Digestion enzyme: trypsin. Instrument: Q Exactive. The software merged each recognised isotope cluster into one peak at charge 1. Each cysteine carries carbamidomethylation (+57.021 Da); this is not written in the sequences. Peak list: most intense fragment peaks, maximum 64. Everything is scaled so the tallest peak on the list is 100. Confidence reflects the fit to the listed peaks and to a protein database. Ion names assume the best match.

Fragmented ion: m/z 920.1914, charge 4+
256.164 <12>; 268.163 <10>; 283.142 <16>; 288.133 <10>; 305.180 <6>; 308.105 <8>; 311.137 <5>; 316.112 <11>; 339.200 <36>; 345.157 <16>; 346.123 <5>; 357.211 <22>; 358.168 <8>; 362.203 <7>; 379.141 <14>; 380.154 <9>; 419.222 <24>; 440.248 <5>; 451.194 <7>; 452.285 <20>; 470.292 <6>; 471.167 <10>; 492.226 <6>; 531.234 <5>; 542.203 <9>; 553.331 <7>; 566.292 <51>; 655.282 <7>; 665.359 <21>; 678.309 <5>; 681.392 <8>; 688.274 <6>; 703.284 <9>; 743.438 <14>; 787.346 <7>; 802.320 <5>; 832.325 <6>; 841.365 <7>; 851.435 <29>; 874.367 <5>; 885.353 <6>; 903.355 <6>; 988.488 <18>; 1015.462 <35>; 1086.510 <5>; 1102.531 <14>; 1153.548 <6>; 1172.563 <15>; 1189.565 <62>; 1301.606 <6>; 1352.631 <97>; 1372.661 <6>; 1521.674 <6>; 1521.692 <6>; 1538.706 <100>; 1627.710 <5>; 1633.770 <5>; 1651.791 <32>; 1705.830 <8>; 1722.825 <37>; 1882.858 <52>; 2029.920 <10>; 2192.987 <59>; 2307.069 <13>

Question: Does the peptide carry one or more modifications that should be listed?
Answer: Negative.

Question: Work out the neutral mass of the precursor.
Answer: 3676.736 Da, i.e. (m/z − 1.00728) × 4.

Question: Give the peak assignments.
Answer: y3 at 305.180 | y4 at 362.203 | y5 at 419.222 | y6 at 566.292 | y7 at 665.359 | y8 at 851.435 | y9 at 988.488 | y10 at 1102.531 | y11 at 1189.565 | y12 at 1352.631 | y13 at 1538.706 | y14 at 1651.791 | y15 at 1722.825 | y16 at 1882.858 | y17 at 2029.920 | y17 2+ at 1015.462 | y18 at 2192.987 | y19 2+ at 1153.548 | b3 at 256.164 | b4 at 357.211 | b5 at 470.292 | b12 at 1172.563 | b13 at 1301.606 | b14 at 1372.661 | y13-NH3 at 1521.692 | y14-H2O at 1633.770 | b4-H2O at 339.200 | b5-H2O at 452.285 | b6-H2O at 553.331 | b8-H2O at 681.392 | YF-CO internal at 283.142 | FC internal at 308.105 | YF internal at 311.137 | DEA internal at 316.112 | CAL internal at 345.157 | TED internal at 346.123 | TGAQ internal at 358.168 | FCA internal at 379.141 | YFC internal at 471.167 | FCAL internal at 492.226 | CALW internal at 531.234 | YFCA internal at 542.203

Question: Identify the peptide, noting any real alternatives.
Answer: {"AALTITGAQTEDEAIYFCALWYSNHWVFGGGTK": "confident"}

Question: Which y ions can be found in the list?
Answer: y3, y4, y5, y6, y7, y8, y9, y10, y11, y12, y13, y14, y15, y16, y17, y18 and y19.

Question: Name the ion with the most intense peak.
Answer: The signal at m/z 1538.706 corresponds to y13, namely the last 13 residues (WYSNHWVFGGGTK), charge 1+.

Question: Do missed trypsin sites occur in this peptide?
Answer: Zero missed sites.

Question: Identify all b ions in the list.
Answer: b3, b4, b5, b12, b13 and b14.